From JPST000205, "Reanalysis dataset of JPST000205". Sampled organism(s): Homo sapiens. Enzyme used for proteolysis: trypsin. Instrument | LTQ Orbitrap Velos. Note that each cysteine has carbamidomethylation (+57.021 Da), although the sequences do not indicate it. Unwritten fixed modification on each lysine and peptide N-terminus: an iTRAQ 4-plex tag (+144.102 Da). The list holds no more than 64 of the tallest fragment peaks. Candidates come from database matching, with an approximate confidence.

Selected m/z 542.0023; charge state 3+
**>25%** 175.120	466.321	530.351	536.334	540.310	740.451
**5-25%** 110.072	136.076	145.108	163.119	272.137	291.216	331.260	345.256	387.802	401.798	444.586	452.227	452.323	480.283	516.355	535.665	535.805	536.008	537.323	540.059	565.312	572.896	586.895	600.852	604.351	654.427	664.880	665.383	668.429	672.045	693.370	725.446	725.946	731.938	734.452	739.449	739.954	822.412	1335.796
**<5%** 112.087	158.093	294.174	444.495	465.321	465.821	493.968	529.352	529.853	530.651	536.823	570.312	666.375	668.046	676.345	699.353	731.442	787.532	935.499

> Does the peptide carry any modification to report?
Negative.

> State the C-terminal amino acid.
Arginine, written R.

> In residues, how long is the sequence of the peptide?
The peptide has 9 residues.

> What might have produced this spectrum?
KKLEQLYNR (confidence 99%)

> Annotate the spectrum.
m/z 175.120: y1
m/z 452.227: y3
m/z 565.312: y4
m/z 693.370: y5
m/z 822.412: y6
m/z 935.499: y7
m/z 604.351: y8²⁺
m/z 345.256: b2²⁺
m/z 401.798: b3²⁺
m/z 466.321: b4²⁺
m/z 530.351: b5²⁺
m/z 586.895: b6²⁺
m/z 668.429: b7²⁺
m/z 725.446: b8²⁺
m/z 158.093: y1-NH3
m/z 272.137: y2-NH3
m/z 676.345: y5-NH3
m/z 536.334: prec-NH3³⁺
m/z 112.087: imm R-NH3
m/z 136.076: imm Y
m/z 145.108: intact tag
m/z 725.946: b8²⁺ iso1

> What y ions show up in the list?
y1, y3, y4, y5, y6, y7 and y8.

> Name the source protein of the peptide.
DCN1-like protein 1 (DCUN1D1, Q96GG9), residues 63 to 71.

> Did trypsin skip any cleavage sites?
2 (after K1 and K2).

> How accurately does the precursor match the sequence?
Compared with the calculated m/z (542.0017), the error amounts to +1.1 ppm.